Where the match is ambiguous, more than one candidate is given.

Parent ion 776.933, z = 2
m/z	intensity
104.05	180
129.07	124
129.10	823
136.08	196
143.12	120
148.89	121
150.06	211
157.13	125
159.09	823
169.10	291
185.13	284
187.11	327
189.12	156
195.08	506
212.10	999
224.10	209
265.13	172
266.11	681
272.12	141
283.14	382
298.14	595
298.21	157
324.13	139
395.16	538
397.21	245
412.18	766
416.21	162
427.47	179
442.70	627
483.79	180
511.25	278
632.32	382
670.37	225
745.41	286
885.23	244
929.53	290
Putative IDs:
  NPAEVLALLKDEAGL (almost certain, 99%)
Elemental formula: C69H117N17O23 | Protein match: Uncharacterized protein (HMPREF9195_01140, A0AA87NM04) | Order taken from the database: N1-P2, A7-L8, K10-A13, G14-L15
Fragment assignments: y2 +GL 189.12, y6 632.32, y7 +L 745.41, y9 +AL 929.53, b2 +NP 212.10, b3 +A 283.14, b4 +E 412.18, b5 +V 511.25, b2-17 195.08, b3-18 265.13, b3-17 266.11, b4-17 395.16, AG internal 129.07, LA-28 internal 157.13, PA internal 169.10, LA internal 185.13, PAE internal 298.14, LAL internal 298.21, PAEV internal 397.21

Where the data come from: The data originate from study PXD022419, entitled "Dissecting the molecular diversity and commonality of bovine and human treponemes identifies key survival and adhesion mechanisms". Sample details: material: cell pellet. Proteins were digested with trypsin. The peptides were measured on Q Exactive.